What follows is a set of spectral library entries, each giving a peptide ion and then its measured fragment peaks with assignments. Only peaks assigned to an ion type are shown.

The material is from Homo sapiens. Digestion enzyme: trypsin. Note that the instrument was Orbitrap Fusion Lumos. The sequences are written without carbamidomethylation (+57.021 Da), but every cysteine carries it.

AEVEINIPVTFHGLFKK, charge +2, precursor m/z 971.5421
173.09|8 [a2]
201.09|24 [b2]
228.13|9 [internal IN]
229.12|16 [internal EV]
300.16|17 [b3]
342.20|5 [internal VEI]
357.18|7 [internal EIN]
429.20|37 [b4]
542.28|10 [b5]
592.39|13 [y5]
639.31|7 [b6-NH3]
656.33|10 [b6]
729.44|11 [y6]
752.41|12 [b14-NH3^2]
769.41|12 [b7]
876.51|7 [y7]
1173.68|100 [y10]
1286.75|10 [y11]
1400.80|25 [y12]
Est. probability: 0.99